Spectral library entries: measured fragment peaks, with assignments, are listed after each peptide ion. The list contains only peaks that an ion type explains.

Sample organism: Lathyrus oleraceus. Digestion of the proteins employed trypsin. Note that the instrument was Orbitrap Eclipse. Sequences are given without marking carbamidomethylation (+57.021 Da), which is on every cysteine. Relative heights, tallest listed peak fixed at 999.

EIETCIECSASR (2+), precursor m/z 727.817
102.0547 80 a1
133.0428 41 immonium C(cam)
175.1189 67 y1
213.0867 102 int ET-18
215.1389 695 a2
225.1235 117 b2-18
231.0977 62 int ET
243.1342 157 b2
262.0855 72 int TC
262.1507 97 y2
333.1890 63 y3
354.1668 93 b3-18
372.1777 99 b3
403.1660 47 int CIE
420.2204 152 y4
455.2151 124 b4-18
491.7082 67 y8^2
580.2514 469 y5
615.2483 38 b5-18
691.2894 87 y6-18
709.2957 999 y6
822.3779 688 y7
982.4060 625 y8
1083.4540 750 y9
1194.4857 111 y10-18
1212.4962 514 y10
Assignment confidence: 0.99

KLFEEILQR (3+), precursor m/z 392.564
84.0443 94 immonium E-18
84.0806 178 immonium K-17
86.0963 270 immonium L/I
102.0548 78 immonium E
120.0808 150 immonium F
175.1191 283 y1
208.6346 45 y3^2
242.1506 49 int LQ
242.1867 65 b2
277.1187 86 int FE
286.1515 169 y2-17
303.1779 470 y2
371.2431 60 b3-18
389.2555 78 b3
399.2357 55 y3-17
406.1614 125 int FEE
416.2620 999 y3
500.2859 85 b4-18
518.2978 85 b4
529.3461 175 y4
619.3448 86 a5
629.3293 96 b5-18
647.3402 182 b5
Assignment confidence: 0.99

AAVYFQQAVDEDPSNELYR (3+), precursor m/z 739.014
120.0804 69 immonium F
136.0752 73 immonium Y
175.1184 77 y1
215.1021 41 int VD
217.0815 62 int DE-28
242.1498 106 b3
245.0767 93 int DE
257.1239 42 int QQ
276.1340 61 int FQ
283.1434 50 int YF-28
311.1367 73 int YF
338.1825 77 y2
360.1043 72 int DED
405.2124 55 b4
410.2050 39 int VYF
439.7224 264 y7^2
451.2660 72 y3
552.2822 55 b5
580.3093 73 y4
680.3423 40 b6
694.3538 120 y5
781.3840 255 y6
791.3791 40 b7-17
808.4003 79 b7
860.4262 57 y7-18
861.4191 82 b8-18
878.4373 999 y7
993.4655 135 y8
1122.5056 80 y9
1237.5328 215 y10
1336.6022 60 y11
Assignment confidence: 0.99

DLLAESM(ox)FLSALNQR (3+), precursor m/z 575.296
120.0801 206 immonium F
159.0764 31 int SA
175.1185 85 y1
201.1226 632 a2
229.1180 187 b2
235.0757 53 int SM(ox)
303.1769 61 y2
342.2016 78 b3
413.2354 33 b4
417.2205 180 y3
530.3044 254 y4
601.3421 246 y5
688.3734 999 y6
801.4573 245 y7
948.5271 237 y8
1118.5874 37 y10-64
1182.5934 49 y10
Assignment confidence: 0.99

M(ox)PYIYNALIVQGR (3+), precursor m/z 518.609
136.0754 107 immonium Y
158.0921 36 y1-17
175.1188 61 y1
228.1342 40 int VQ
232.1404 69 y2
245.0956 54 b2
261.1237 36 int PY
278.1136 42 int YN
343.1724 65 y3-17
349.1508 25 int YNA
360.1990 260 y3
374.2076 38 int PYI
408.1590 79 b3
442.2410 28 y4-17
459.2673 810 y4
493.2479 60 a4
521.2429 208 b4
572.3508 999 y5
620.3071 26 b5-64
684.3057 144 b5
685.4345 191 y6
722.3502 40 int PYIYNA
734.3497 41 b6-64
756.4716 40 y7
781.3216 29 b6-17
798.3477 228 b6
805.3862 102 b7-64
841.3894 28 a7
851.3734 26 b7-18
852.3582 60 b7-17
869.3837 310 b7
982.4667 50 b8
Assignment confidence: 0.98